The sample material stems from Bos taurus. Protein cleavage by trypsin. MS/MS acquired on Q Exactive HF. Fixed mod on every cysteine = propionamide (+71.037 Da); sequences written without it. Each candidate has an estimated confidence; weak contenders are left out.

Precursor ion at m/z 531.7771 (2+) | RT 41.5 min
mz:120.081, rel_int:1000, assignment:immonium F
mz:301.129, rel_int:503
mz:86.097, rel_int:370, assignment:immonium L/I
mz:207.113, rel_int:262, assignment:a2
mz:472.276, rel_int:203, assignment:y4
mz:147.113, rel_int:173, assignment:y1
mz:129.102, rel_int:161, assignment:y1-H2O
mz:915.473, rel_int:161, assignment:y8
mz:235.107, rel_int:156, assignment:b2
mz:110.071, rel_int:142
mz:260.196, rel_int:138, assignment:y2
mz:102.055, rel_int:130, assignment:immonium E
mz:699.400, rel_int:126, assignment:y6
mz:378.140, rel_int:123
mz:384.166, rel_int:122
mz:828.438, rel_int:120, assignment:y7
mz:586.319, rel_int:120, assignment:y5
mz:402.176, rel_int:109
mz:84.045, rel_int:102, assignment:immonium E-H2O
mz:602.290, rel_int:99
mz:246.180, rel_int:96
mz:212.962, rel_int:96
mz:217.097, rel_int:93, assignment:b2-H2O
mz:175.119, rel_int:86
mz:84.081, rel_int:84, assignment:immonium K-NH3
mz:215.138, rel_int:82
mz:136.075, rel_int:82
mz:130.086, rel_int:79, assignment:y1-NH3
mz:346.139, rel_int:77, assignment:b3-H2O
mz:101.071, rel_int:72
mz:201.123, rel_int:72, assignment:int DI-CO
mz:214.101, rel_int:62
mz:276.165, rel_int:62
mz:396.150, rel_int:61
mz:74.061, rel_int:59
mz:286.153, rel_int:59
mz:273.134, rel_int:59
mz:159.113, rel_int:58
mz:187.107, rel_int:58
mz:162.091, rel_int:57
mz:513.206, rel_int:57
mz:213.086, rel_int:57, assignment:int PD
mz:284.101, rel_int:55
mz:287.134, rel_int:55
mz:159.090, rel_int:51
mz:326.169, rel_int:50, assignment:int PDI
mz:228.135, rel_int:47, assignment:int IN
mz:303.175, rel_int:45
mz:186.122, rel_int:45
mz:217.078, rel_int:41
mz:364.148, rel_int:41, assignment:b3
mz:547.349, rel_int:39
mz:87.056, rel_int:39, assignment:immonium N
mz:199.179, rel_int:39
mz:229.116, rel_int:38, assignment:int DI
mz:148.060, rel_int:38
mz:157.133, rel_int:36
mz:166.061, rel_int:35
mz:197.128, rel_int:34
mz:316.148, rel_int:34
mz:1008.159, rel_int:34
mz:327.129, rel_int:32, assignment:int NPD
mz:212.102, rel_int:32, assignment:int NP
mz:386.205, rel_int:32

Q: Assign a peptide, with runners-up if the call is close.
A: FSEINPDIK (confidence 99%)

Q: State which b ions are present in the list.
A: b2 and b3.